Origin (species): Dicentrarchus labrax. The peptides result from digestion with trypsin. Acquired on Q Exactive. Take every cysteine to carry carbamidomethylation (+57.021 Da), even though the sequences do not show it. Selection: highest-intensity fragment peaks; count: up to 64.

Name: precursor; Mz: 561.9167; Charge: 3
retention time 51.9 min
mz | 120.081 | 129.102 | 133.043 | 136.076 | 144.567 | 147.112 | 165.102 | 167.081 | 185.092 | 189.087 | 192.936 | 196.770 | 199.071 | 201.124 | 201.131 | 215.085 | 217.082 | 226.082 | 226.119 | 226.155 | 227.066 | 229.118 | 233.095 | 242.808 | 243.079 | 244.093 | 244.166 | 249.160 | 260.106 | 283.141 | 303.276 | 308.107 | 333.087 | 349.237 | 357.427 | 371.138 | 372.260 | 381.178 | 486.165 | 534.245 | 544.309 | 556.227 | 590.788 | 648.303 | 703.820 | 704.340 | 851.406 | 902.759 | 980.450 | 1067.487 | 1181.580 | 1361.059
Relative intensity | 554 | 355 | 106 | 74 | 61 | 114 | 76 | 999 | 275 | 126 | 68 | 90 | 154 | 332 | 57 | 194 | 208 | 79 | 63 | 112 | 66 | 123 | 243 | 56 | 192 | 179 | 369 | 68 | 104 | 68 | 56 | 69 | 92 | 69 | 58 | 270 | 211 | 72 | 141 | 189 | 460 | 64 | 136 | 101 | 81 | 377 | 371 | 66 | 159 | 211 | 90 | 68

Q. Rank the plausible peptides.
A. EMQDLSEFCGDKPK
Estimated confidence: secure, 99%

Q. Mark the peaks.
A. 147.112 y1, 244.166 y2, 372.260 y3, 544.309 y5, 704.340 y6, 851.406 y7, 980.450 y8, 1067.487 y9, 534.245 y9 2+, 590.788 y10 2+, 648.303 y11 2+, 129.102 y1-H2O, 226.155 y2-H2O, 703.820 y12-NH3 2+, 243.079 b2-H2O, 371.138 b3-H2O, 486.165 b4-H2O, 233.095 a2, 189.087 SE-CO internal, 199.071 SE-H2O internal, 201.124 LS internal, 217.082 SE internal, 229.118 DL internal, 244.093 QD internal, 260.106 MQ internal, 308.107 FC internal, 333.087 CGD internal, 120.081 immonium F, 133.043 immonium C(cam)

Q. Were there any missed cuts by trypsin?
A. None.

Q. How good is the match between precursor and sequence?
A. Against the calculated m/z of 561.9166, the error is +0.2 ppm.